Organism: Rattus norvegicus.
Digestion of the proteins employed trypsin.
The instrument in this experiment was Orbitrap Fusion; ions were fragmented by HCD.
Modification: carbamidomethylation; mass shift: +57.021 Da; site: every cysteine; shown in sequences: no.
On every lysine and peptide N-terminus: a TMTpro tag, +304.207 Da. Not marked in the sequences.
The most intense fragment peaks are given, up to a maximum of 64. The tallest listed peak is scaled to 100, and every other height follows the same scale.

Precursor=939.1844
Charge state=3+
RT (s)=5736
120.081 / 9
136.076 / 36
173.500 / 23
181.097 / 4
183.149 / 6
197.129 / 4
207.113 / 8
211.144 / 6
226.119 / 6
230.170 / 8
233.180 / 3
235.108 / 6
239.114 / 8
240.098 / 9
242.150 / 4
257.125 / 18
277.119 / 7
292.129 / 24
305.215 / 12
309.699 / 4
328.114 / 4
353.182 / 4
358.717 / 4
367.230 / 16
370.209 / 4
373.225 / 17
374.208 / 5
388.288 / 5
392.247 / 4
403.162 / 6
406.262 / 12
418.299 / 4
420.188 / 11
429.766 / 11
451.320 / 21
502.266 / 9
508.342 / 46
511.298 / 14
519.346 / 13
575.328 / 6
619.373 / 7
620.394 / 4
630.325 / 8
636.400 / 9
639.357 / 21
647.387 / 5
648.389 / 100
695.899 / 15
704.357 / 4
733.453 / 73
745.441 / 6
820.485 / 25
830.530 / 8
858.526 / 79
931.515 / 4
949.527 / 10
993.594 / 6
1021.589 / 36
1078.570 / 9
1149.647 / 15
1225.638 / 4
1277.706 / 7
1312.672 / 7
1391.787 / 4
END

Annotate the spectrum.
mz,ion
451.320,y1
508.342,y2
636.400,y3
733.453,y4
367.230,y4++
820.485,y5
949.527,y6
1078.570,y7
1225.638,y8
1312.672,y9
406.262,b1
519.346,b2
648.389,b3
745.441,b4
858.526,b5
1021.589,b6
1149.647,b7
1277.706,b8
619.373,y3-NH3
358.717,y4-NH3++
931.515,y6-H2O
620.394,a3
830.530,a5
993.594,a6
183.149,int PL-CO
207.113,int SF-CO
211.144,int PL
226.119,int PQ
235.108,int SF
242.150,int QL
257.125,int QQ
277.119,int FE
292.129,int YQ
370.209,int QQL
374.208,int PLY
420.188,int YQQ
502.266,int PLYQ
630.325,int PLYQQ
120.081,imm(F)
136.076,imm(Y)
305.215,whole tag

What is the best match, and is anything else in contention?
TLEPLYQQLLSFEESPQGK - very high

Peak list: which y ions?
y1, y2, y3, y4, y5, y6, y7, y8 and y9.